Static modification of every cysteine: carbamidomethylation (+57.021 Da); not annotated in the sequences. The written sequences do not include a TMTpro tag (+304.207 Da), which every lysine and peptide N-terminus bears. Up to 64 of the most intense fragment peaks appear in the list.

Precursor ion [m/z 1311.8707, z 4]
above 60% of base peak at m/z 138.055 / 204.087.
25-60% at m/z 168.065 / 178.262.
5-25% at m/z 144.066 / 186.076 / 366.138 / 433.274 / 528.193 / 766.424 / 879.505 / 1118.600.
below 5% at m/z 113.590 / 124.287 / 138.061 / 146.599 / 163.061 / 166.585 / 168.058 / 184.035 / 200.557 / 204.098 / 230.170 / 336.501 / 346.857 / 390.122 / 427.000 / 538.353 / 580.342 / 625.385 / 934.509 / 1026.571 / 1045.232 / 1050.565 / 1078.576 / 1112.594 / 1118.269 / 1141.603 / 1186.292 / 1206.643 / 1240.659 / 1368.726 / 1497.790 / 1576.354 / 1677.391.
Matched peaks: 538.353 -> y2 +SK, 625.385 -> y3 +S, 433.274 -> b1 +Q, 580.342 -> b2 +F, 766.424 -> b3 +W, 879.505 -> b4 +I, 1026.571 -> b5 +F, 1141.603 -> b6 +D, 1240.659 -> b7 +V, 1368.726 -> b8 +Q, 1206.643 -> b15++, 138.055 -> oxonium HexNAc fragment, 144.066 -> oxonium HexNAc fragment, 168.065 -> oxonium HexNAc-2H2O, 186.076 -> oxonium HexNAc-H2O, 204.087 -> oxonium HexNAc, 366.138 -> oxonium HexHexNAc, 528.193 -> oxonium Hex2HexNAc, 1118.600 -> Y1+++, 1186.292 -> Y2+++, 1677.391 -> Y1++
Likeliest peptide: QFWIFDVQNPDDVAKNSSK plus an N-glycan near 2093 Da; its composition is open, taking the precursor as the M+1 isotope peak
Confidence: 0.90
Measured neutral mass: 5243.454 Da

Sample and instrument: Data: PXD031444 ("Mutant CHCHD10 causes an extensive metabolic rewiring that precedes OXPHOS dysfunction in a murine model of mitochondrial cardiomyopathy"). Source organism: Mus musculus. Sample details: material: heart. Proteolysis: trypsin. The mass spectrometer used was Orbitrap Fusion Lumos, with HCD as the fragmentation method.